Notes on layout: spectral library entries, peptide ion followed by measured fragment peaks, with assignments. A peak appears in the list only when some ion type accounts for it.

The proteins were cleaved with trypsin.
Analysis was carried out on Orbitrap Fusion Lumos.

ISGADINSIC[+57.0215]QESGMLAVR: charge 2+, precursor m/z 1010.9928
173.128	6	a2
175.119	21	y1
183.113	7	b2-H2O
201.123	17	b2
216.098	7	SGA internal
240.134	12	b3-H2O
244.093	10	GAD internal
258.144	6	b3
274.187	9	y2
297.155	5	INS-H2O internal
301.187	5	a4
315.167	6	INS internal
329.182	9	b4
331.124	44	SGAD internal
345.224	17	y3
416.214	16	a5
426.199	17	b5-H2O
444.209	37	b5
458.308	11	y4
646.373	14	y6
733.403	35	y7
740.353	6	b8-H2O
862.445	23	y8
973.482	7	y9-NH3
990.504	25	y9
1133.510	10	y10-NH3
1150.533	100	y10
1263.617	31	y11
1350.649	48	y12
1447.669	13	y13-NH3
1464.692	70	y13
1577.775	11	y14
1692.803	9	y15
Probability correct: 99%

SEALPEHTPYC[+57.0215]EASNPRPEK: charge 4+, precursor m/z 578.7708
110.071	25	imm(H)
189.087	78	a2
217.081	100	b2
239.112	11	HT internal
288.118	64	b3
313.684	9	y5++
364.160	14	PEH internal
373.206	11	y3
465.209	23	PEHT internal
724.328	51	y12++
740.404	26	y6
827.434	65	y7
843.391	12	y14++
898.470	34	y8
956.439	16	y16++
1027.519	14	y9
1187.539	28	y10
1447.660	13	y12
1548.706	32	y13
1667.750	33	y14-H2O
1685.757	10	y14
1686.758	11	y14 13C
1893.832	39	y16-H2O
1911.855	85	y16
Probability correct: 99%

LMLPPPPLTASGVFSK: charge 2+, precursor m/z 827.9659
120.081	8	imm(F)
129.102	3	y1-H2O
147.113	4	y1
167.118	4	PP-CO internal
183.149	5	LP-CO internal
195.113	7	PP internal
211.144	5	LP internal
217.137	18	a2
234.145	7	y2
245.132	16	b2
381.212	6	y3
624.336	5	y6
796.419	7	y8
1006.554	27	y10
1085.593	5	y11-H2O
1103.609	100	y11
1200.661	68	y12
1297.713	68	y13
Probability correct: 99%